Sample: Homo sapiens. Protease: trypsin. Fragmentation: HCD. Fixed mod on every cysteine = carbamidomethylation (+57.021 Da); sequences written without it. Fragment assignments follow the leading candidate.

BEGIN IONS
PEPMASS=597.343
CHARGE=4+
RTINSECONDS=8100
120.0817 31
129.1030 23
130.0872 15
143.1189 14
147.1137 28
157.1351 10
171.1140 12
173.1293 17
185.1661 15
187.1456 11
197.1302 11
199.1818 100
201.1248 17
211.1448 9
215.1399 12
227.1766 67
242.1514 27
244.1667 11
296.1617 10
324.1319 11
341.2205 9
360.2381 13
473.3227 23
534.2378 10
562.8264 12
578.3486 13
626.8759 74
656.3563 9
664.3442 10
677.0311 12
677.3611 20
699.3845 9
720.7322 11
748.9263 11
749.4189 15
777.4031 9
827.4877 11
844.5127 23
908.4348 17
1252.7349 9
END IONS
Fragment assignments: 147.11 y1 +K, 360.24 y3 +GR, 473.32 y4 +L, 844.51 y8, 578.35 y11++ +PTL, 1252.73 y12 +P, 626.88 y12++, 748.93 y14++ +PM[+15.9949], 720.73 y20+++, 227.18 b2 +LL, 129.10 y1-H2O, 130.09 y1-NH3, 199.18 a2, 143.12 LG-CO internal, 171.11 LG internal, 187.15 TL-CO internal, 197.13 TL-H2O internal, 215.14 TL internal, 242.15 IQ internal, 296.16 PPT internal, 324.13 GHE internal, 341.22 IQV internal
Peptide: LLIQVGHEPM[+15.9949]PPTLGTNVLGRK
Probability correct: 0.90
Modified residues: oxidation on M10 | Molecular formula: C106H180N30O30S | Monoisotopic mass: 2385.3202 Da | Share of listed intensity explained: 68%